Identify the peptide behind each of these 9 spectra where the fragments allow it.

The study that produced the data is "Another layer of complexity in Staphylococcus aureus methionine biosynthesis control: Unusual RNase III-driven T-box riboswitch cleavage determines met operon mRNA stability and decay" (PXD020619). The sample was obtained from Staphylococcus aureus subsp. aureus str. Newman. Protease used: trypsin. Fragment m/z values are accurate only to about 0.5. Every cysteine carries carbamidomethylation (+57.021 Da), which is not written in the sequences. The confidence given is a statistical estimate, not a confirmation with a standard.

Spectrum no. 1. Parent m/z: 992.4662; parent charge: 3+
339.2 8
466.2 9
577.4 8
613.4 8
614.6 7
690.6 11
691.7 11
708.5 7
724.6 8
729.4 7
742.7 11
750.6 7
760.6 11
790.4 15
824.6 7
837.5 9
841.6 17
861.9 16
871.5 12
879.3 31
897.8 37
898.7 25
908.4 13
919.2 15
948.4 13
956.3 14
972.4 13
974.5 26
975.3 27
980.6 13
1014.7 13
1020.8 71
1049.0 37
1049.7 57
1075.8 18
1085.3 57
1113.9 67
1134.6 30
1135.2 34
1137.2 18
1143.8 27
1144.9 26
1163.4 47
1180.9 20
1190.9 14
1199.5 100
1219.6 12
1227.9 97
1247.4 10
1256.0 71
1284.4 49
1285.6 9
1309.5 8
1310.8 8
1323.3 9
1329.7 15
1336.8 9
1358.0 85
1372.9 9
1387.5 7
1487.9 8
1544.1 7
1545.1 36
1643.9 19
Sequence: no confident match

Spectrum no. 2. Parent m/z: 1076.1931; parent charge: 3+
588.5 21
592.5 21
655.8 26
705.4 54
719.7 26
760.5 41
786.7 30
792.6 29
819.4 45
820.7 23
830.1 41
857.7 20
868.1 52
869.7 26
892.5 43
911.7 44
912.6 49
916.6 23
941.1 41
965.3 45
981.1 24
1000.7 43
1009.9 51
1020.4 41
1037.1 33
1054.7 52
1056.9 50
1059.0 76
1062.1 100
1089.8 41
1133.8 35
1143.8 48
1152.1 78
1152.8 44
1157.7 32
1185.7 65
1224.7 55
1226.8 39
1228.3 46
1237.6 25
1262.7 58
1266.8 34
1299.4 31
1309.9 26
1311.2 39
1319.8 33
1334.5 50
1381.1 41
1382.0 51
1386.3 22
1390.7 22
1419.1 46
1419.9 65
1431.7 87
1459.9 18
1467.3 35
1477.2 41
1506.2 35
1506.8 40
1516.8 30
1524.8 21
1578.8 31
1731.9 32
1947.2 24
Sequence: no confident match

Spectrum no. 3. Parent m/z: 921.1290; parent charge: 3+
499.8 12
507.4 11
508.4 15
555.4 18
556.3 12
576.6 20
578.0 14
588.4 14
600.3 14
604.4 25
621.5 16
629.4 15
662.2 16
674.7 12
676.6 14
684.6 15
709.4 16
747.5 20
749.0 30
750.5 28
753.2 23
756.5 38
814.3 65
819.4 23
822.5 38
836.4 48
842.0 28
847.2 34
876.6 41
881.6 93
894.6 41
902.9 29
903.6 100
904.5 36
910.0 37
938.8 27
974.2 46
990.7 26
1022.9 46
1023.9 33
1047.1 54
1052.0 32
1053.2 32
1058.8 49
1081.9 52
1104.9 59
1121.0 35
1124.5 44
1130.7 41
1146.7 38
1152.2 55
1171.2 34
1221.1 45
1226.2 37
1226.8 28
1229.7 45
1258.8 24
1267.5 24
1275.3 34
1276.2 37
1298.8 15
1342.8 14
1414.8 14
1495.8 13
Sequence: no peptide assigned

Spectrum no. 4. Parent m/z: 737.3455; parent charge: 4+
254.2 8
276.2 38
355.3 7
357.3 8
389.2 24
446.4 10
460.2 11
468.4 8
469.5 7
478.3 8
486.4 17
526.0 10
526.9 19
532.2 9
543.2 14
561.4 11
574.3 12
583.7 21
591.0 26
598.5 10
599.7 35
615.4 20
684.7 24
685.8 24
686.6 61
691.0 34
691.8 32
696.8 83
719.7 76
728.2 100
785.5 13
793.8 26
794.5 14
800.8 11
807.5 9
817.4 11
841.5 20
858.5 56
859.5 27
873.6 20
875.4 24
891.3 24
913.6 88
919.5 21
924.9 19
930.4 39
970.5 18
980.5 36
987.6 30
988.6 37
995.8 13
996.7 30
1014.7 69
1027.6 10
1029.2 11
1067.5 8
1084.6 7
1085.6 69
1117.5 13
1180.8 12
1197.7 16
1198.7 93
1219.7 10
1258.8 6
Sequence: unidentified

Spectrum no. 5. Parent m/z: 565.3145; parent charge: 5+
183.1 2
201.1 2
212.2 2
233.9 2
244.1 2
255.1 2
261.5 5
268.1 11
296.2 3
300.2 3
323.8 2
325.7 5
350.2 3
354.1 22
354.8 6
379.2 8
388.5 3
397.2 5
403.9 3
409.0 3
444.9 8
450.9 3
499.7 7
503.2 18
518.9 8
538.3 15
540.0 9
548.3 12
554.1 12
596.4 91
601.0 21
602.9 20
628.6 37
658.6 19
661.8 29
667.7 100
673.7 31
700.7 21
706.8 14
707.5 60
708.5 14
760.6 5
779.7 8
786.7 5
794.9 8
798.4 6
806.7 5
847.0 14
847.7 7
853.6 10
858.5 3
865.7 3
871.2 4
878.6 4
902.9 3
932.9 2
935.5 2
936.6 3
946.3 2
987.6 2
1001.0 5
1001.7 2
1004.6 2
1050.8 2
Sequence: none found

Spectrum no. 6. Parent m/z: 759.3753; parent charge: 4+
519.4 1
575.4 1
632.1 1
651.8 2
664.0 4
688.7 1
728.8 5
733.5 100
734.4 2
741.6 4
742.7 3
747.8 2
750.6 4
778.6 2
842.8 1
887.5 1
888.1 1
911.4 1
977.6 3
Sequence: none found

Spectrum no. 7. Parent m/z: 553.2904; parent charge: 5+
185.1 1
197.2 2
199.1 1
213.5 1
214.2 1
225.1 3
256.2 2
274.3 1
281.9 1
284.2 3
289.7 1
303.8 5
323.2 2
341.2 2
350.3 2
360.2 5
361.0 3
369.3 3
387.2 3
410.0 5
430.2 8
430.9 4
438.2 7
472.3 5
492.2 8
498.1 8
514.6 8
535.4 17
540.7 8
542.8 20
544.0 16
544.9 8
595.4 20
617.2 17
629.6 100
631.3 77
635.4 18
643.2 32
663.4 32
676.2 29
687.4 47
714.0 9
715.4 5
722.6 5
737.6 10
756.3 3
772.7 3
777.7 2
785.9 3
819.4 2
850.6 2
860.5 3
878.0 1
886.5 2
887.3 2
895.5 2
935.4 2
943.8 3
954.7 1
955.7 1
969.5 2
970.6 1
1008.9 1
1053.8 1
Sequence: QLGSTHIVVGRPITQSDNPVESYHK (confidence 90%)
Fragment annotation: 643.2 (y17+++) | 663.4 (y5) | 676.2 (y18+++) | 635.4 (b18+++) | 737.6 (b7) | 714.0 (y19+++) | 225.1 (b2-NH3) | 284.2 (y2)

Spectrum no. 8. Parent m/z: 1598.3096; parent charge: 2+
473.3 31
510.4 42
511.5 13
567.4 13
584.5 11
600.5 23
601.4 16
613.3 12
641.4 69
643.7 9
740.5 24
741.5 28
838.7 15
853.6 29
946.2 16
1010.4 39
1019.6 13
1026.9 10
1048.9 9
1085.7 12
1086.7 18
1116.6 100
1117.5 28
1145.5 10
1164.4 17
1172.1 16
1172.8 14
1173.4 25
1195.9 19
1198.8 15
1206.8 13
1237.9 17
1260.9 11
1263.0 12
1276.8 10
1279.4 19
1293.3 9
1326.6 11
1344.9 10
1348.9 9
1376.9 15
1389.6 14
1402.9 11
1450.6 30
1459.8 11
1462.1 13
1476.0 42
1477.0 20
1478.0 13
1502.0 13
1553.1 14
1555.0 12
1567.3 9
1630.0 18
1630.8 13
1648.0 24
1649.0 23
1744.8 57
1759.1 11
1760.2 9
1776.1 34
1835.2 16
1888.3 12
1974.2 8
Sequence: [-17.0265]-QADVIMVLLPDEIQGDVYKNEIEPNLEK (confidence 90%)
Fragment annotation: 641.4 (b6) | 510.4 (b5) | 1476.0 (y12) | 1776.1 (y15) | 853.6 (b8) | 740.5 (b7) | 1648.0 (y14) | 600.5 (y5) | 1649.0 (y14 iso1) | 1477.0 (y12 iso1) | 1195.9 (y10-H2O) | 1630.0 (y14-H2O) | 1376.9 (y11) | 1630.8 (y14-H2O iso1) | 511.5 (b5 iso1) | 1085.7 (y9) | 1402.9 (b13-H2O)

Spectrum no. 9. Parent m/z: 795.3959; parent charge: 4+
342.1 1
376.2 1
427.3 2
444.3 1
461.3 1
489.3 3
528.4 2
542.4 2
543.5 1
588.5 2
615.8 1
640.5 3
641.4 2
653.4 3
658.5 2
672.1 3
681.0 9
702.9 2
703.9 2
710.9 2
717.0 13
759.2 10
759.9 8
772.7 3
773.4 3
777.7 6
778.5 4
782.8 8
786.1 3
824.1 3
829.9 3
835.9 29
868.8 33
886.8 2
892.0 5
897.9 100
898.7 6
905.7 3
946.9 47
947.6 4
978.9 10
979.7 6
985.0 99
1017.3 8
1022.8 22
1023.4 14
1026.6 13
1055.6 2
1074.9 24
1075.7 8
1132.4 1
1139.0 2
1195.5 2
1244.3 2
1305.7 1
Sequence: INNFSVDLKPNQYQIVSYHNDTPGMVGK (confidence 99%)
Fragment annotation: 897.9 (y24+++) | 985.0 (y26+++) | 946.9 (y25+++) | 868.8 (y23+++) | 835.9 (y22+++) | 1074.9 (y19++) | 1022.8 (y27+++) | 717.0 (y19+++) | 759.2 (y14++) | 978.9 (y26-H2O+++ or y26-NH3+++) | 653.4 (y12++) | 489.3 (b4) | 702.9 (y13++) | 342.1 (b3)